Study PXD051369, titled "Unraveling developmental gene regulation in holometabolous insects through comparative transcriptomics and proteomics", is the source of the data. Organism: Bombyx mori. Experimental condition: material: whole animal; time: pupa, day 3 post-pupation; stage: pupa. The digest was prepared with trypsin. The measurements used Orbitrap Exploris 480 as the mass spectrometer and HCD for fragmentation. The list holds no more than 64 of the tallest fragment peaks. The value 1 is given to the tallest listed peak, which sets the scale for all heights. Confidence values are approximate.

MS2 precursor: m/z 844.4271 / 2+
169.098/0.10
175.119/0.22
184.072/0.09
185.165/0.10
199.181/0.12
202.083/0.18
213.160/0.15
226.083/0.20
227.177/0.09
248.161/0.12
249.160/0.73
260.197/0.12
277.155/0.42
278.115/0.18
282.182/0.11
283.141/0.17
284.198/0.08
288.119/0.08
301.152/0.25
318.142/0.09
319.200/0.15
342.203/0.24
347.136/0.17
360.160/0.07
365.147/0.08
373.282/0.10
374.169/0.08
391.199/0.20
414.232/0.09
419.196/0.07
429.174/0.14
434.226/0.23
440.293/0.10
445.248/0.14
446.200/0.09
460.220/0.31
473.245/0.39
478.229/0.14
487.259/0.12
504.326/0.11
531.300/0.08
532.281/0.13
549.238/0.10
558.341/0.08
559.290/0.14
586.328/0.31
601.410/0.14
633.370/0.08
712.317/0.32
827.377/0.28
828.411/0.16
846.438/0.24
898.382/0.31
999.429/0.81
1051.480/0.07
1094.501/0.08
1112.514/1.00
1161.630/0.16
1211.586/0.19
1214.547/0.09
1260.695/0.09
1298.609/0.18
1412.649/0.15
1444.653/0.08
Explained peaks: y2 260.20 | y3 373.28 | b4 429.17 | b12 1214.55 | b2-H2O 226.08
Suggested sequence: [Acetyl]-NSGQVEVTNDGATILK
Estimated probability: 25%
Could also be: LYNSILTGDYDSAVR as its M+1 isotope (10%)
Different peptides fit this precursor.
Measured neutral mass: 1686.840 Da